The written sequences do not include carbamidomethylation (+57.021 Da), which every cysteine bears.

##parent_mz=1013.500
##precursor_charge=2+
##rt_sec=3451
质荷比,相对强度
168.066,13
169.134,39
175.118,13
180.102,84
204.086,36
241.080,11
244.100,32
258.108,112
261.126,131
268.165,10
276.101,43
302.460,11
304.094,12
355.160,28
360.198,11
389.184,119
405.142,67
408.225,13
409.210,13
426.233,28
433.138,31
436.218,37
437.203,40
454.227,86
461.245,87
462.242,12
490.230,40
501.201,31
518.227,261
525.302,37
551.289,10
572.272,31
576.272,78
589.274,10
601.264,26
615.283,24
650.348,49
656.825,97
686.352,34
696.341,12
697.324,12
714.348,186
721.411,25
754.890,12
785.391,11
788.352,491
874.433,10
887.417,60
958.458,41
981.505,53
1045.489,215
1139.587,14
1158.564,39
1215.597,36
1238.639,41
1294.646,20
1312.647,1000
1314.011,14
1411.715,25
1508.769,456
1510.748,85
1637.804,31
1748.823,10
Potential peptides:
1. LM[Oxidation]QEPVPGISAVPDDTNAR, confident, 99%
Molecular formula: C85H140N24O31S
Calculated monoisotopic mass: 2024.9837 Da
Cleavages seen: 15 of 18
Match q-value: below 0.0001
Protein match: UBC core domain-containing protein (100115951, A0A7M7TBU3)
Species: Nasonia vitripennis
Measured neutral mass: 2024.985 Da
Order not shown by the fragments: L1-M2, P13-D14, N17-A18
Ion assignments: 175.118 (y1), 258.108 (int QE), 261.126 (b2), 268.165 (int PGI), 276.101 (int M[Oxidation]Q), 355.160 (int QEP), 360.198 (y3), 389.184 (b3), 405.142 (int M[Oxidation]QE), 426.233 (int PGISA), 454.227 (b4-CH4SO), 461.245 (y4), 490.230 (a4), 501.201 (b4-NH3), 518.227 (b4), 525.302 (int PGISAV), 576.272 (y5), 615.283 (b5), 650.348 (b6-CH4SO), 656.825 (y13++), 686.352 (a6), 696.341 (b6-H2O), 697.324 (b6-NH3), 714.348 (b6), 754.890 (y15++), 788.352 (y7), 874.433 (y17-H2O++), 887.417 (y8), 958.458 (y9), 981.505 (b9), 1045.489 (y10), 1158.564 (y11), 1215.597 (y12), 1238.639 (b12), 1294.646 (y13-H2O), 1312.647 (y13), 1411.715 (y14), 1508.769 (y15), 1637.804 (y16)

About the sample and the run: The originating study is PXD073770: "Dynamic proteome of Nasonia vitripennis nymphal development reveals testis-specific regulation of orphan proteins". The sample comes from Nasonia vitripennis. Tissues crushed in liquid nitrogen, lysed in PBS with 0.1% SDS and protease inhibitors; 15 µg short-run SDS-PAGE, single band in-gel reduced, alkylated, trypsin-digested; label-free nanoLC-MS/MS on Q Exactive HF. Proteins were subjected to digestion with trypsin. Source instrument: Q Exactive HF.